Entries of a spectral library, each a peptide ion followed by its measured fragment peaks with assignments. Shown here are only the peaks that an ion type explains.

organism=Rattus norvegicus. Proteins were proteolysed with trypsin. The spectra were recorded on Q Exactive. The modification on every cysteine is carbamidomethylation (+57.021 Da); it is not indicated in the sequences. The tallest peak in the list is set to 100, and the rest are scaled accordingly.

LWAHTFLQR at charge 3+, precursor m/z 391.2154
peak 120.080 I=100.0 [immonium F]
peak 158.094 I=4.8 [y1-NH3]
peak 159.090 I=20.9 [immonium W]
peak 175.118 I=21.1 [y1]
peak 272.175 I=7.0 [a2]
peak 303.179 I=5.3 [y2]
peak 395.180 I=6.2 [int WAH]
peak 401.221 I=7.7 [y6++]
peak 416.261 I=9.7 [y3]
peak 563.328 I=23.9 [y4]
peak 664.373 I=46.1 [y5]
peak 801.424 I=11.1 [y6]
peak 872.463 I=7.2 [y7]
Posterior probability: 0.99

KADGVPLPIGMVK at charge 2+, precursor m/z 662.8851
peak 129.102 I=97.1 [y1-H2O]
peak 130.086 I=24.6 [y1-NH3]
peak 147.113 I=39.0 [y1]
peak 183.149 I=25.9 [int PL-CO]
peak 197.128 I=9.2 [int VP]
peak 200.138 I=15.2 [b2]
peak 211.144 I=19.8 [int PL]
peak 246.181 I=15.0 [y2]
peak 268.164 I=19.1 [int PIG]
peak 297.156 I=11.9 [b3-H2O]
peak 315.168 I=25.2 [b3]
peak 399.208 I=16.5 [int PIGM]
peak 434.244 I=29.1 [y4]
peak 443.259 I=44.1 [a5]
peak 471.256 I=45.0 [b5]
peak 644.385 I=73.9 [y6]
peak 681.396 I=19.2 [b7]
peak 854.508 I=100.0 [y8]
peak 948.544 I=12.9 [b10]
peak 1010.617 I=12.8 [y10]
peak 1079.599 I=11.0 [b11]
peak 1125.643 I=12.4 [y11]
peak 1196.658 I=12.1 [y12]
Posterior probability: 0.99

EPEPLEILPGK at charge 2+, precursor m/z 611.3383
peak 129.103 I=12.5 [y1-H2O]
peak 130.087 I=7.4 [y1-NH3]
peak 147.113 I=15.8 [y1]
peak 183.150 I=16.0 [int PL-CO]
peak 199.108 I=8.3 [a2]
peak 204.135 I=17.6 [y2]
peak 209.091 I=21.2 [b2-H2O]
peak 211.145 I=11.1 [int PL]
peak 215.139 I=10.7 [int LE-CO]
peak 227.103 I=20.8 [b2]
peak 243.132 I=9.8 [int LE]
peak 283.178 I=5.8 [y3-H2O]
peak 301.187 I=100.0 [y3]
peak 338.131 I=9.5 [b3-H2O]
peak 340.188 I=22.1 [int EPL]
peak 414.272 I=22.2 [y4]
peak 433.772 I=9.0 [y8++]
peak 453.270 I=16.0 [int PLEI]
peak 527.352 I=7.3 [y5]
peak 548.278 I=11.7 [b5-H2O]
peak 656.393 I=14.1 [y6]
peak 677.315 I=10.5 [b6-H2O]
peak 769.485 I=7.2 [y7]
peak 866.533 I=14.6 [y8]
Posterior probability: 0.99

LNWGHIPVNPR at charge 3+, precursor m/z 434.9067
peak 159.091 I=8.4 [immonium W]
peak 175.119 I=6.4 [y1]
peak 195.087 I=12.9 [int GH]
peak 200.139 I=2.9 [a2]
peak 211.107 I=5.1 [b2-NH3]
peak 223.155 I=9.1 [int HI-CO]
peak 228.132 I=4.2 [b2]
peak 251.152 I=6.3 [int HI]
peak 255.145 I=7.6 [y2-NH3]
peak 272.172 I=10.3 [y2]
peak 273.133 I=6.6 [int NW-CO]
peak 301.128 I=4.4 [int NW]
peak 311.172 I=4.8 [int PVN]
peak 369.189 I=6.6 [y3-NH3]
peak 381.169 I=16.2 [int WGH]
peak 386.218 I=8.9 [y3]
peak 485.288 I=8.4 [y4]
peak 495.214 I=5.9 [int NWGH]
peak 565.315 I=3.7 [y5-NH3]
peak 582.331 I=100.0 [y5]
peak 591.271 I=4.8 [b5-NH3]
peak 608.297 I=5.9 [b5]
peak 695.416 I=15.3 [y6]
peak 832.482 I=4.4 [y7]
peak 889.507 I=8.1 [y8]
Posterior probability: 0.99

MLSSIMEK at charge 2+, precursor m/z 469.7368
peak 129.102 I=26.0 [y1-H2O]
peak 130.086 I=10.8 [y1-NH3]
peak 147.113 I=16.8 [y1]
peak 217.137 I=100.0 [a2]
peak 245.133 I=11.4 [b2]
peak 258.143 I=15.4 [y2-H2O]
peak 270.146 I=19.1 [int LSS-H2O]
peak 276.154 I=15.3 [y2]
peak 288.157 I=14.2 [int LSS]
peak 407.195 I=28.1 [y3]
peak 607.314 I=6.5 [y5]
peak 694.335 I=51.9 [y6]
peak 807.423 I=15.1 [y7]
Posterior probability: 0.99

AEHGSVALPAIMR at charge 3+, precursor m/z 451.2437
peak 141.102 I=14.5 [int PA-CO]
peak 158.093 I=6.4 [y1-NH3]
peak 169.096 I=19.3 [int PA]
peak 175.119 I=30.9 [y1]
peak 282.182 I=10.4 [int ALP]
peak 289.135 I=10.3 [y2-NH3]
peak 294.172 I=18.4 [y5++]
peak 306.158 I=8.3 [y2]
peak 338.143 I=9.6 [b3]
peak 395.170 I=7.2 [b4]
peak 419.245 I=26.2 [y3]
peak 482.196 I=14.6 [b5]
peak 490.285 I=50.5 [y4]
peak 563.254 I=16.6 [b6-H2O]
peak 570.307 I=5.6 [y5-NH3]
peak 581.265 I=21.6 [b6]
peak 587.335 I=100.0 [y5]
peak 624.308 I=7.7 [a7]
peak 634.297 I=10.0 [b7-H2O]
peak 652.311 I=46.2 [b7]
peak 765.390 I=4.5 [b8]
Posterior probability: 0.99